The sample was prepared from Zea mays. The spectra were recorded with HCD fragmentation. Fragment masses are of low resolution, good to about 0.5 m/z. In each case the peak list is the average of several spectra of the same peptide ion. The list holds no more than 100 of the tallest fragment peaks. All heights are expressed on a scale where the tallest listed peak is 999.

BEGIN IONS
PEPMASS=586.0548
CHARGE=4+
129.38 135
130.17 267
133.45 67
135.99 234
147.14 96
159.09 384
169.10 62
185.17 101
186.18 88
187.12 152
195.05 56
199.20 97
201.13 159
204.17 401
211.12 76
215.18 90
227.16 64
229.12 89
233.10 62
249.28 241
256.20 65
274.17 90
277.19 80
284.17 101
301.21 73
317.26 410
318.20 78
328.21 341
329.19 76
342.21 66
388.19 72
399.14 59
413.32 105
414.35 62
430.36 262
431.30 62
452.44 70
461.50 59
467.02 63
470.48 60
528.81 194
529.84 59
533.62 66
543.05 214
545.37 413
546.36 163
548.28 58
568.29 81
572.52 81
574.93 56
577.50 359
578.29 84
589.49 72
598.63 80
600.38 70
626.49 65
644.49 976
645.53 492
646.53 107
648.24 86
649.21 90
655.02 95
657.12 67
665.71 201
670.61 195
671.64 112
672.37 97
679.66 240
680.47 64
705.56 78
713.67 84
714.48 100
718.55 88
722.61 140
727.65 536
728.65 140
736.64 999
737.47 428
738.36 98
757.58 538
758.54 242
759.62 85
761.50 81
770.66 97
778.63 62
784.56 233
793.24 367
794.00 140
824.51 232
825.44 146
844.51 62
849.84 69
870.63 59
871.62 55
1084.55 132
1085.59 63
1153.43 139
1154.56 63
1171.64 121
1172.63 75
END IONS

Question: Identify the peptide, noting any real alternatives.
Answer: YLGHEHSPYSWNLLVDILGK (confidence 0.99)

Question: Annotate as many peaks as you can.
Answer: y1 (147.14) | y2 (204.17) | y3 (317.26) | y4 (430.36) | y5 (545.37) | y6 (644.49) | y7 (757.58) | y8 (870.63) | b2 (277.19) | b5 (600.38) | b7 (824.51) | b9 (1084.55) | b9^2 (543.05) | b10 (1171.64) | b11^2 (679.66) | b12^2 (736.64) | b13^2 (793.24) | y1-17 (130.17) | y6-18 (626.49) | a2 (249.28) | imm W (159.09) | y4 iso1 (431.30) | y5 iso1 (546.36) | y6 iso1 (645.53) | y7 iso1 (758.54) | b7 iso1 (825.44) | b9 iso1 (1085.59) | b10 iso1 (1172.63)

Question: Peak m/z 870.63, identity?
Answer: Peak m/z 870.63 -> y8: the last 8 residues (LLVDILGK), charge 1+.

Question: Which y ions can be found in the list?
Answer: y1, y2, y3, y4, y5, y6, y7 and y8.

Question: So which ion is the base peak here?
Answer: mz=736.64; ion=b12^2; description=the first 12 residues (YLGHEHSPYSWN), charge 2+

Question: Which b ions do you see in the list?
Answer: b2, b5, b7, b9, b10, b11, b12 and b13.